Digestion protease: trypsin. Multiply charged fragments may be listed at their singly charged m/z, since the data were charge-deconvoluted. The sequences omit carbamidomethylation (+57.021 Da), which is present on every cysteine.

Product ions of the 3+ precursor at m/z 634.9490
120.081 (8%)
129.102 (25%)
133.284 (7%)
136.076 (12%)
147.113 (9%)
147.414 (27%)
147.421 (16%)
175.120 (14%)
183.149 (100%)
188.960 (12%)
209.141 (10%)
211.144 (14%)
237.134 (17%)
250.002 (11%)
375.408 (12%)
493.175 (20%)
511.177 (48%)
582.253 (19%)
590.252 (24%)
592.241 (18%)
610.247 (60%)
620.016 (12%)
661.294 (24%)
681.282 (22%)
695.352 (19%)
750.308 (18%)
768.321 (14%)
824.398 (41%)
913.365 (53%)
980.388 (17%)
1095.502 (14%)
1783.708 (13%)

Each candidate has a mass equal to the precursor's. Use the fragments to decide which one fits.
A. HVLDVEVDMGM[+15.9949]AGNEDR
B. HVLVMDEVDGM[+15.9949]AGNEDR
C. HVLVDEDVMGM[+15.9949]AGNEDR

Answer B: HVLVMDEVDGM[+15.9949]AGNEDR.

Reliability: 0.99
Fragment ions: {"b(7)": 824.398, "y(5)": 590.252, "y(6)": 661.294, "b(6)": 695.352, "b(2)": 237.134, "y(9)": 980.388, "y(14)-H2O++": 768.321, "y(1)": 175.120, "b(10)": 1095.502, "a(2)": 209.141}